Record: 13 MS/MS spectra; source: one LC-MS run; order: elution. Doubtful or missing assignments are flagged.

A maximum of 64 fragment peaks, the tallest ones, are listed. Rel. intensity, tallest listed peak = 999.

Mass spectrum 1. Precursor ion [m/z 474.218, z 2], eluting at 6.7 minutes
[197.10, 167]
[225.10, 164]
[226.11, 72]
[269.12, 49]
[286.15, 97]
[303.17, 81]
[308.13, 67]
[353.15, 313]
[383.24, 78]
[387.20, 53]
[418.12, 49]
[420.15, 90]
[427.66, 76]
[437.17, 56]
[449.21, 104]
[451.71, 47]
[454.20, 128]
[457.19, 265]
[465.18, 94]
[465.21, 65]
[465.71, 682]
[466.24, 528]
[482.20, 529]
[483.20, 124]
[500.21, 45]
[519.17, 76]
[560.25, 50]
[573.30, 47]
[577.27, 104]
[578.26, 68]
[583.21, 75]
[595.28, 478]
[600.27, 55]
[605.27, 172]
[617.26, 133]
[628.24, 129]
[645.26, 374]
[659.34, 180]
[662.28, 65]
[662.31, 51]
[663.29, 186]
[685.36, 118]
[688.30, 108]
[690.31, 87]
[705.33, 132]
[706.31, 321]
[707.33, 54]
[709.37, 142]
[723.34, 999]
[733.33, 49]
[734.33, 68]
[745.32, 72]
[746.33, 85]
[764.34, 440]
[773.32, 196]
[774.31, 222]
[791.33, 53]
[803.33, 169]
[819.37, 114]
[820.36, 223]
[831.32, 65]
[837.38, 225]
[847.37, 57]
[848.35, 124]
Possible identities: no peptide assigned

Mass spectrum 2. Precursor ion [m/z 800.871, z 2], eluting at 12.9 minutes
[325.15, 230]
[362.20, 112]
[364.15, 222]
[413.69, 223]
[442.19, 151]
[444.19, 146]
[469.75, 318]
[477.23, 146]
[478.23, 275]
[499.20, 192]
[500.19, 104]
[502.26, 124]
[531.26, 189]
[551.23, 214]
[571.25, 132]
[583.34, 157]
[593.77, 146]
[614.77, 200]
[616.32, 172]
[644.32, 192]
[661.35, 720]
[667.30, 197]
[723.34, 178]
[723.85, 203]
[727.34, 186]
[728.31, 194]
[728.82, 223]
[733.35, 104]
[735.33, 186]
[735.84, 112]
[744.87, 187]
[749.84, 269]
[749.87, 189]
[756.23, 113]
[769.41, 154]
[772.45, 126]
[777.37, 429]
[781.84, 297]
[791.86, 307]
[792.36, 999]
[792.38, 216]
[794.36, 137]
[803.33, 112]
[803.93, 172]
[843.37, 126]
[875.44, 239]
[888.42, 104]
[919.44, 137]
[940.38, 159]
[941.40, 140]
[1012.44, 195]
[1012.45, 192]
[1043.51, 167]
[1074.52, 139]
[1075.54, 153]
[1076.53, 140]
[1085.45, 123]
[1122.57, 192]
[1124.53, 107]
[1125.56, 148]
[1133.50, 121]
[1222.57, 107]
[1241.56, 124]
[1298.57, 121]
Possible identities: {"HGTC(cam)AAQVDALN(deam)SQK": 0.55, "anything else": 0.45}
Labelled peaks: y3 362.20; y4 477.23; y9^2+ 502.26; y6-NH3 644.32; y6 661.35; y14-H2O^2+ 723.34; p-H2O^2+ 791.86; p-NH3^2+ 792.36; y8 875.44; b9 940.38; y10 1074.52; b11 1124.53

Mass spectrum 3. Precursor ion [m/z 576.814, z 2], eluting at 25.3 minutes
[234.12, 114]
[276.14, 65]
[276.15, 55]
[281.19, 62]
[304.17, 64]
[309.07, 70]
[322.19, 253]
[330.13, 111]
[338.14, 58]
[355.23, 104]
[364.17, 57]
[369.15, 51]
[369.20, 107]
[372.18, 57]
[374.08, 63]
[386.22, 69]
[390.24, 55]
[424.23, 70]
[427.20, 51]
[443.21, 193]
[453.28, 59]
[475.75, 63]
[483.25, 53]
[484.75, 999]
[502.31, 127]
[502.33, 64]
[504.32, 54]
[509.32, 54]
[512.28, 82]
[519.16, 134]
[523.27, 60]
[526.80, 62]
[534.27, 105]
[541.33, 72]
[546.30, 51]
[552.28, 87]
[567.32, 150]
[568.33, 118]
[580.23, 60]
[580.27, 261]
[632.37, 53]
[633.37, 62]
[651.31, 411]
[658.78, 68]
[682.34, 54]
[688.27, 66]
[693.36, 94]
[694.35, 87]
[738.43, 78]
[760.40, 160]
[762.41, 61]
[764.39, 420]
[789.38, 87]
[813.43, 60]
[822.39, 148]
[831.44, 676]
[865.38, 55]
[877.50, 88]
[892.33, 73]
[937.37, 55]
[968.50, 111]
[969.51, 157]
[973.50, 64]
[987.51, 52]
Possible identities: {"AIHAEEILEK": 0.99}
Molecular formula: C51H85N13O17
Intensity explained: 47%
Cleavage: one end was not made by the enzyme
Labelled peaks: y2 276.15; b3-H2O 304.17; b3 322.19; internal-AEE 330.13; internal-AEEI 443.21; y8-H2O^2+ 475.75; y8^2+ 484.75; y4 502.33; b6 651.31; y6 760.40; b7 764.39; y7-H2O 813.43; y7 831.44; y8 968.50

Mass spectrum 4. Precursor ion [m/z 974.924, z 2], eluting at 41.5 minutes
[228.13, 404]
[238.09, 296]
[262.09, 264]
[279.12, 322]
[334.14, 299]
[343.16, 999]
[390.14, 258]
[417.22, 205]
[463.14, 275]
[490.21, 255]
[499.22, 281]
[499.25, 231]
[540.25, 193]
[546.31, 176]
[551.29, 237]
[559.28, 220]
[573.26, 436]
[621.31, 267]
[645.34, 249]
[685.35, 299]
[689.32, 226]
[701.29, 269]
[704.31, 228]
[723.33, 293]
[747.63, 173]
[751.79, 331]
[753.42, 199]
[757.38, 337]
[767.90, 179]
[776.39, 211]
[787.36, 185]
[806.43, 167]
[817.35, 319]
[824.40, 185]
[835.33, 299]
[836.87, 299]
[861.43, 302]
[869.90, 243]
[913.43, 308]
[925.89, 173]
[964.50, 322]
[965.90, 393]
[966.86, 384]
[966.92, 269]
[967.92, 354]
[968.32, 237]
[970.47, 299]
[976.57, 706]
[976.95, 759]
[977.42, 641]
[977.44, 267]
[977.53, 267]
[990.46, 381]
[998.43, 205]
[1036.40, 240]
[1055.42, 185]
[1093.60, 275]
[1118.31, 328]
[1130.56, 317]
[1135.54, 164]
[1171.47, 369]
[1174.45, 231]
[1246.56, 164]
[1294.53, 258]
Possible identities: none found

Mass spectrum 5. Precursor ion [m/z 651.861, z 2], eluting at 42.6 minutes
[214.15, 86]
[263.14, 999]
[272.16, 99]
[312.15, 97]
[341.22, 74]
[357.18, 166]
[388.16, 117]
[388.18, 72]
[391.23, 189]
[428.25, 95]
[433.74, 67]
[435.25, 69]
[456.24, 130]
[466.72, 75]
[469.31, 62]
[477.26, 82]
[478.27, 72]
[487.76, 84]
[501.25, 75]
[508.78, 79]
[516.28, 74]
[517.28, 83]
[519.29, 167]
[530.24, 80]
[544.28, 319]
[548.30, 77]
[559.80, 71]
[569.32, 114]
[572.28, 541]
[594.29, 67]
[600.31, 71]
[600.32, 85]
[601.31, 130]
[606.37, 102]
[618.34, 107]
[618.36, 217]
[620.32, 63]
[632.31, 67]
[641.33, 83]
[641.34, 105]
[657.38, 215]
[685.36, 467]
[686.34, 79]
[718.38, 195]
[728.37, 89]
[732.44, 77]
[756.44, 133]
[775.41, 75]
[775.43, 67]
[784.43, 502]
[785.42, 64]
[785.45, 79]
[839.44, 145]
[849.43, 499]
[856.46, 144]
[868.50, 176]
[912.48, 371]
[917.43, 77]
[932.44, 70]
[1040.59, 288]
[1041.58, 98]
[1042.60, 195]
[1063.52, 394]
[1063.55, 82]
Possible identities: {"AISYHLVQKPF": 0.99}
Molecular formula: C63H95N15O15
Intensity explained: 49%
Cleavage: one end was not made by the enzyme
Labelled peaks: y2 263.14; b3 272.16; internal-LVQ 341.22; internal-SYH 388.16; y3 391.23; internal-LVQK 469.31; internal-HLVQ 478.27; y8^2+ 516.28; y4 519.29; a5 544.28; y9^2+ 559.80; b10^2+ 569.32; b5 572.28; y5 618.36; b6 685.36; b7 784.43; y7 868.50; b8 912.48; b9 1040.59

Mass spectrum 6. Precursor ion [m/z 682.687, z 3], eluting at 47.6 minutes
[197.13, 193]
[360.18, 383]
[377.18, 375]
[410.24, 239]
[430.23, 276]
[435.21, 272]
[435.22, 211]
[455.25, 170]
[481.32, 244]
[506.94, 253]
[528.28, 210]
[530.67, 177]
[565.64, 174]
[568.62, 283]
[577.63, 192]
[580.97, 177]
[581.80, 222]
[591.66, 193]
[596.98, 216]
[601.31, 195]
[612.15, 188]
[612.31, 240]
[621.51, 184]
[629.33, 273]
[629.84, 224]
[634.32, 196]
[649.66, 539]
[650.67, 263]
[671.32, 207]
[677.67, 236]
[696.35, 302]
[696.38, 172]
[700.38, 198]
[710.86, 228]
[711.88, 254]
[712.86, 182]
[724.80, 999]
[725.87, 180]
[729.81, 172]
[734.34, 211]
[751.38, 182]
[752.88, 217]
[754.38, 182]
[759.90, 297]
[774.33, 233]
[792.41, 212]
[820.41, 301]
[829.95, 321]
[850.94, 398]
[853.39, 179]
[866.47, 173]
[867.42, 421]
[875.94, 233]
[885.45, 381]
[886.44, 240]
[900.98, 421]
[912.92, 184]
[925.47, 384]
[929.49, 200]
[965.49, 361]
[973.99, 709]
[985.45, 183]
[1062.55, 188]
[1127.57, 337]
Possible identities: {"VPVNWSHVNKPPYPALGGN": 0.99}
Molecular formula: C95H140N26O25
Intensity explained: 31%
Cleavage: one end was not made by the enzyme
Labelled peaks: b2 197.13; y4 360.18; b4 410.24; y6 528.28; b11^2+ 629.84; y14^2+ 725.87; b13-NH3^2+ 751.38; b13^2+ 759.90; a7 792.41; b7 820.41; y16-NH3^2+ 867.42; y16^2+ 875.94; y9 885.45; y17^2+ 925.47; y18-NH3^2+ 965.49; y18^2+ 973.99; y11 1127.57

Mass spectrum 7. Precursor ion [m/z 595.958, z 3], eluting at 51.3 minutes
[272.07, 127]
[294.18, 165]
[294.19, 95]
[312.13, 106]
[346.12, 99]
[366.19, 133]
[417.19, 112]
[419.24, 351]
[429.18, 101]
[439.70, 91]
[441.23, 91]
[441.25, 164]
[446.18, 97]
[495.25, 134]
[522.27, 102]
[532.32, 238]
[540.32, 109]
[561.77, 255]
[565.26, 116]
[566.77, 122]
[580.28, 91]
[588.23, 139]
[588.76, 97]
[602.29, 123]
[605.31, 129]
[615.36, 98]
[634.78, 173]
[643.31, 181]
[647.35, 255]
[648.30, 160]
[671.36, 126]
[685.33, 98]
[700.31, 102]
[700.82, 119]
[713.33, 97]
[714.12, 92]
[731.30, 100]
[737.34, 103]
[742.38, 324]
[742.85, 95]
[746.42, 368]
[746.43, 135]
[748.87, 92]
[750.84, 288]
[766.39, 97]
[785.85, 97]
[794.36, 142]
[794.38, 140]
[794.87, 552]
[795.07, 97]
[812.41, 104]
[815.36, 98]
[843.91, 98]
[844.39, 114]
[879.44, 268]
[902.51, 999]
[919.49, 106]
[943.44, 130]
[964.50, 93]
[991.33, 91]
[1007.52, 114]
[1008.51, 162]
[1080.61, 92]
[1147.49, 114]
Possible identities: {"VVSTNYN(deam)QHAMVFFK": 0.85, "VVSTNYNQ(deam)HAMVFFK": 0.10}
Same sequence; the site is what is uncertain.
Molecular formula: C82H120N20O23S
Intensity explained: 25%
Labelled peaks under the best match: y2 294.18; y3 441.25; y4 540.32; y9^2+ 561.77; y10-NH3^2+ 634.78; y10^2+ 643.31; y5 671.36; y6 742.38; y12^2+ 750.84; y13-NH3^2+ 785.85; y13^2+ 794.36; y14^2+ 843.91; y7 879.44; y8 1007.52

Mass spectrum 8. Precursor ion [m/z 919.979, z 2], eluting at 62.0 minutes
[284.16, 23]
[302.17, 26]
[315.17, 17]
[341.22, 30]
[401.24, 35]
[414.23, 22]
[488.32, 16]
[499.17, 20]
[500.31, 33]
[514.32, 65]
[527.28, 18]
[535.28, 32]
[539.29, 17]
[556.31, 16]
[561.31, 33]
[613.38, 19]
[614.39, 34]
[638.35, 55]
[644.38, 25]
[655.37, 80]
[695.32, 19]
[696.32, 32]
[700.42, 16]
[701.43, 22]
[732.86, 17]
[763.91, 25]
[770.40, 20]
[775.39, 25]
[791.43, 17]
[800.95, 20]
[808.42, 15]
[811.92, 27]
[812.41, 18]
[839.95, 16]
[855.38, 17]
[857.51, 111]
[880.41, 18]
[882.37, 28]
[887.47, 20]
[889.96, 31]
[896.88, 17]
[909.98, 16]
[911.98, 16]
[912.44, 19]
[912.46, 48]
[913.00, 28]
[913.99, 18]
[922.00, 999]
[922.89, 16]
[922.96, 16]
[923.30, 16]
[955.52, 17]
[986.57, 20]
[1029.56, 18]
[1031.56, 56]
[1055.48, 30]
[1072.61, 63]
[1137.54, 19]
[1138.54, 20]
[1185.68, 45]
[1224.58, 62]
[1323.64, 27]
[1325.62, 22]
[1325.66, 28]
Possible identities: {"ITSLVVSSNQLC(cam)MSLGK at M+2": 0.90}
Molecular formula: C77H137N21O26S2
Intensity explained: 17%
Labelled peaks: b3-H2O 284.16; b3 302.17; b5 514.32; y5 535.28; b6 613.38; y6 695.32; y6 isotope 696.32; b7 700.42; b7 isotope 701.43; y7 808.42; y15^2+ 811.92; p-H2O^2+ 909.98; b10 1029.56; y10 1137.54; y10 isotope 1138.54; y11 1224.58; y12 1323.64

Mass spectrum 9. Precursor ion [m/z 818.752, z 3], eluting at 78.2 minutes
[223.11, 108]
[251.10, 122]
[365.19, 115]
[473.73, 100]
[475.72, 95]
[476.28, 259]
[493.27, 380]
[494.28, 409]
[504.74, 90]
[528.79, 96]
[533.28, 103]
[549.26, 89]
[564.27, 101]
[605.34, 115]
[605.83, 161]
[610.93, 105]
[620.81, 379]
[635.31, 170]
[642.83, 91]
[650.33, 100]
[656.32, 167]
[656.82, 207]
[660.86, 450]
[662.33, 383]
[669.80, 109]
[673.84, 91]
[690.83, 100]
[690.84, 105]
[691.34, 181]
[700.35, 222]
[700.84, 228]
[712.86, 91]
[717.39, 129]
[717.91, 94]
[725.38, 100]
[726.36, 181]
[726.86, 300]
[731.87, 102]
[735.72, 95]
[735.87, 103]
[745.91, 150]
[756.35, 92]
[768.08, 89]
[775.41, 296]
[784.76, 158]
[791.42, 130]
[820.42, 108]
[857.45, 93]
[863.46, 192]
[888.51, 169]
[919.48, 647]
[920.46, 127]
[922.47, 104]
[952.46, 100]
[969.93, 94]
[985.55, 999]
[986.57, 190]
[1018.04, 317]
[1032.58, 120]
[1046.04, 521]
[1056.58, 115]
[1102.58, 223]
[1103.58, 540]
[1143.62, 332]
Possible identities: {"SYLGPQMHVNLASAPLLEQVMR": 0.99}
Molecular formula: C108H176N30O31S2
Intensity explained: 44%
Cleavage: one end was not made by the enzyme
Labelled peaks: a2 223.11; b2 251.10; y8^2+ 493.27; y9^2+ 528.79; y4 533.28; b10^2+ 564.27; b11^2+ 620.81; b12^2+ 656.32; b12^2+ isotope 656.82; y5 662.33; b13-H2O^2+ 690.84; b13-NH3^2+ 691.34; b14-H2O^2+ 726.36; b14-NH3^2+ 726.86; y6 775.41; y7 888.51; y8 985.55; y19^2+ 1046.04; y9 1056.58; y20^2+ 1102.58; y10 1143.62

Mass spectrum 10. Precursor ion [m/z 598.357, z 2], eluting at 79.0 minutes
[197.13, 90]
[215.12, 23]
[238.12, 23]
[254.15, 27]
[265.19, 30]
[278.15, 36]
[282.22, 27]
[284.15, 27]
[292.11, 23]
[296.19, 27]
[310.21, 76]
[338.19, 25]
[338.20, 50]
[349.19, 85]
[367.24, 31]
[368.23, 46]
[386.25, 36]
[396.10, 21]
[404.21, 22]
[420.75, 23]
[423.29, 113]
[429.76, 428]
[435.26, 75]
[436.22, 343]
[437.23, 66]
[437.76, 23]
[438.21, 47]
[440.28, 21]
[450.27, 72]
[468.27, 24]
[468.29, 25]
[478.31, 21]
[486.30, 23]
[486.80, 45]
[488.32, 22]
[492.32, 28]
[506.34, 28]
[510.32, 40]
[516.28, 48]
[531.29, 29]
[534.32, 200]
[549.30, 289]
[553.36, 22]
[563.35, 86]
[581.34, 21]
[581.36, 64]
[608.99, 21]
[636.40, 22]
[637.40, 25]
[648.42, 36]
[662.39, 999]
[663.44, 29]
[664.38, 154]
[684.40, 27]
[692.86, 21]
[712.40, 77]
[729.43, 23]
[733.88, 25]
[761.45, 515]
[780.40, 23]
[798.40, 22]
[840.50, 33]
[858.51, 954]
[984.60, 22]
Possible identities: {"(pyro)-ELLPVLISAMK": 0.75, "anything else": 0.25}
Labelled peaks: a2 197.13; y2 278.15; a3 310.21; b3 338.20; y3 349.19; y8-H2O^2+ 420.75; internal-LLPV 423.29; y8^2+ 429.76; b4 435.26; y4 436.22; y9^2+ 486.30; internal-PVLIS 510.32; y5-H2O 531.29; b5 534.32; y5 549.30; internal-PVLISA 581.36; y6 662.39; y7 761.45; y8-H2O 840.50; y8 858.51

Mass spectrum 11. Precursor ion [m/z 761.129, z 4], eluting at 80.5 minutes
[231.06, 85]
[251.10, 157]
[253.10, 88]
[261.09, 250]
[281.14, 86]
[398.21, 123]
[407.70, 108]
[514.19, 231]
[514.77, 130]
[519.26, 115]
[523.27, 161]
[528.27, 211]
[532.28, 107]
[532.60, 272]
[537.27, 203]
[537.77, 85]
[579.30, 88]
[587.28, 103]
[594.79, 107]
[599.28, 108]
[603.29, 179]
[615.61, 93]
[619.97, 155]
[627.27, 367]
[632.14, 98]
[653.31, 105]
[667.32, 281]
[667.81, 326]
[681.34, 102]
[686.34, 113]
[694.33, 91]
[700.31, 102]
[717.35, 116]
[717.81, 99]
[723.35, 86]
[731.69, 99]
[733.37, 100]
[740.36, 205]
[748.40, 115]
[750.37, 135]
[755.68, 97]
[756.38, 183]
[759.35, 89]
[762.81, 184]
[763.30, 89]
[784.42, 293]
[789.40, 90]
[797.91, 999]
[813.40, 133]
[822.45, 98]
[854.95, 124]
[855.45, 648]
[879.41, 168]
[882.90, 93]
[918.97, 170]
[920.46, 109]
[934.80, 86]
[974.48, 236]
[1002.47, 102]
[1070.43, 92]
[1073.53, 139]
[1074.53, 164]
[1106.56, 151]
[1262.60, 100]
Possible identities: {"SPSPVHGAGPSVMEIPWDDLIALC(cam)INHK at M+1": 0.90}
Molecular formula: C135H210N36O40S2
Intensity explained: 49%
Labelled peaks: y3 398.21; internal-PWDD 514.19; b12-H2O^2+ 528.27; y13^3+ 532.28; b12^2+ 537.27; internal-PWDDL 627.27; b14^2+ 667.32; b14^2+ isotope 667.81; b8 733.37; internal-PWDDLI 740.36; p-H2O^4+ 756.38; y6 784.42; y13-NH3^2+ 789.40; y13^2+ 797.91; y7 855.45; y15^2+ 918.97; b11 974.48; b12 1073.53; b12 isotope 1074.53

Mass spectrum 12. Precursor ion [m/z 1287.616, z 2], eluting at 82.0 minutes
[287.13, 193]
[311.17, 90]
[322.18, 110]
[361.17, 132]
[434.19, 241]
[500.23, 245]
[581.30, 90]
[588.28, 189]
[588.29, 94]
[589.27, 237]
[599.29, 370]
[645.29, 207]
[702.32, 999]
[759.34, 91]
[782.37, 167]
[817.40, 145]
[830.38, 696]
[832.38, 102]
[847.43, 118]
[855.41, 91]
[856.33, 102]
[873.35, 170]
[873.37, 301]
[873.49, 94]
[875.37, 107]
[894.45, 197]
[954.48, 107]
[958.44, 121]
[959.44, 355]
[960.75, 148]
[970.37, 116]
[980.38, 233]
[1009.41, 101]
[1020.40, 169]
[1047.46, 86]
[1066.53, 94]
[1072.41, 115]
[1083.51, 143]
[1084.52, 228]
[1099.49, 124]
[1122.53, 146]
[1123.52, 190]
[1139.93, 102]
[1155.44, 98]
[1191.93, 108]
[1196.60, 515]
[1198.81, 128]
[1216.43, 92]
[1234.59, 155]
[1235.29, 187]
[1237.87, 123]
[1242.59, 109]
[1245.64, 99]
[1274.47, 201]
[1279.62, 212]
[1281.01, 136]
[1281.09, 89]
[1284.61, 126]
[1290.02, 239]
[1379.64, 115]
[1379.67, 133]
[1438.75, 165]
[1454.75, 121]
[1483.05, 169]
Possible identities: {"ELEQVC(cam)NPIISGLYQGAGGPGPGGFG": 0.90}
Molecular formula: C113H172N30O37S
Intensity explained: 36%
Cleavage: one end was not made by the enzyme
Labelled peaks: b4 500.23; b5-H2O 581.30; y7 588.28; b5 599.29; y8 645.29; y9 702.32; b6 759.34; y11 830.38; b7 873.37; y12 958.44; b9 1083.51; b10 1196.60; y14 1234.59

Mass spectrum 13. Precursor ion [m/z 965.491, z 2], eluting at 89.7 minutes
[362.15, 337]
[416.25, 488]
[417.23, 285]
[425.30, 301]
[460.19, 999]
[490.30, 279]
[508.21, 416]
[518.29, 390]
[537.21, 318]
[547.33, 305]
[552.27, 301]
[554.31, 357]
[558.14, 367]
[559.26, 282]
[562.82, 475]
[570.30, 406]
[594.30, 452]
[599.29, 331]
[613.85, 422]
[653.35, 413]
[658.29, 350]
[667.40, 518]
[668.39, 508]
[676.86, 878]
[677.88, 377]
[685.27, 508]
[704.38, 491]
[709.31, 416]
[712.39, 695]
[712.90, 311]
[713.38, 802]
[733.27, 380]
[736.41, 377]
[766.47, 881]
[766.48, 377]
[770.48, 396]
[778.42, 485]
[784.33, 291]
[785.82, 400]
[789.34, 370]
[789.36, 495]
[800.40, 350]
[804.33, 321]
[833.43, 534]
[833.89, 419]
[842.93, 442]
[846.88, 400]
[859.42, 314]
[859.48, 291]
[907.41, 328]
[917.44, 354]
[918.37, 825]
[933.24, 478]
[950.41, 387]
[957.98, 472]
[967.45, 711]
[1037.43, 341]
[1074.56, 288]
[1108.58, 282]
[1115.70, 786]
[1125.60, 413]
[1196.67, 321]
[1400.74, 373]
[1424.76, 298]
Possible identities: {"PLTLELVEETVQAMEVE": 0.60, "anything else": 0.40}
Labelled peaks: b6 667.40; b7 766.47; b10 1125.60

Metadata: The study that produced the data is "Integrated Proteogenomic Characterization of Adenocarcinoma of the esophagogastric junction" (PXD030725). This one is from Homo sapiens. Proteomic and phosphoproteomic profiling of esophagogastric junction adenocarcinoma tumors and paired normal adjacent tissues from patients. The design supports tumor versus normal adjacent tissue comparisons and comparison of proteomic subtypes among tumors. Sample conditions: material: esophagogastric junction tissue. The sample was digested using trypsin. Mass spectrometer used: autoflex.